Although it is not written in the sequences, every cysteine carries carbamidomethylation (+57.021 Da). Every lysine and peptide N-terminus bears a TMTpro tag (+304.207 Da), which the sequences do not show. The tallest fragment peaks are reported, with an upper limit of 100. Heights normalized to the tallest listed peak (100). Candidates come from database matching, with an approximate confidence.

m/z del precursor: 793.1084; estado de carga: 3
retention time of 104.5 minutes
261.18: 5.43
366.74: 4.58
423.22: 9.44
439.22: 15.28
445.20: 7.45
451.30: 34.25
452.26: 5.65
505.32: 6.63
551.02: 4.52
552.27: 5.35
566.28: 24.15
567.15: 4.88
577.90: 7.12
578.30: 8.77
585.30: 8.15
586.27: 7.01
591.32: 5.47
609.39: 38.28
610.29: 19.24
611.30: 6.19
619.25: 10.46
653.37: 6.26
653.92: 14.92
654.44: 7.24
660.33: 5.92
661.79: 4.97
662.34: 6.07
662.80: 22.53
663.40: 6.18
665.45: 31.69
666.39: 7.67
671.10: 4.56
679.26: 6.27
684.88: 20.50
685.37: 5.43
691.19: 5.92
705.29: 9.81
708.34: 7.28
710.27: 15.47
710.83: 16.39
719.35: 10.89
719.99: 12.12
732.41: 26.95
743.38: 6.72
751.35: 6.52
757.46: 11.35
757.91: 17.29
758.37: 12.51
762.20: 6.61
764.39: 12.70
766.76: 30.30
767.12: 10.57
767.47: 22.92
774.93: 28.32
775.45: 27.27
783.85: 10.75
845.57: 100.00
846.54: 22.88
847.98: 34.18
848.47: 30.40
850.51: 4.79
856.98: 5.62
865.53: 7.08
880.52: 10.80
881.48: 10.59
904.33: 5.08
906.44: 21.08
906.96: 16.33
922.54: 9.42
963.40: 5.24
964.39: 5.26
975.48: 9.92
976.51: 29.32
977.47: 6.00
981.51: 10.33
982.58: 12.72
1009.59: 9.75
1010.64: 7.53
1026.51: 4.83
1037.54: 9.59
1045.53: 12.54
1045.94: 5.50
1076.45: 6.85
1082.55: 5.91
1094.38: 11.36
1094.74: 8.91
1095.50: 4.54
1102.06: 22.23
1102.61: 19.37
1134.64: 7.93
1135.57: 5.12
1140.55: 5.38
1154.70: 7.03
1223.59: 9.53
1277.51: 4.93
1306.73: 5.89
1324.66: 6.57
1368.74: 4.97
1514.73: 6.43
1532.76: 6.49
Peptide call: WQLIPLVEGDGTVVDYIR (prob. 99%)
Modifications: only the fixed ones
Elemental formula: C104[13C]7H174N24[15N]2O31
Calculated monoisotopic mass: 2376.3014 Da
Matched intensity: 39%
Bonds covered: 13 of 17
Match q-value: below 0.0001
Taxon: Streptomyces formicae
Observed mass: 2376.303 Da
Peak labels: y3 (451.30), y3 iso1 (452.26), y4 (566.28), y4 iso1 (567.15), a2 (591.32), b2 (619.25), y5 (665.45), y5 iso1 (666.39), b9^2 (671.10), b3 (732.41), y14-H2O^2 (757.91), y6 (764.39), y14^2 (766.76), b4 (845.57), b4 iso1 (846.54), b13-H2O^2 (847.98), b13^2 (856.98), y7 (865.53), b14^2 (906.44), y8 (922.54), y9 (1037.54), b16^2 (1045.53), b17^2 (1102.06), b7 (1154.70), y11 (1223.59), y14 (1532.76)

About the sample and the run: Source organism: Streptomyces formicae. Conditions of this sample: material: whole-cell biomass; medium: SFM agar; time: 5 days growth. Digested with trypsin. Spectra from Orbitrap Eclipse, fragmentation method CID. Low-resolution MS/MS; allow 0.5 m/z on fragment masses.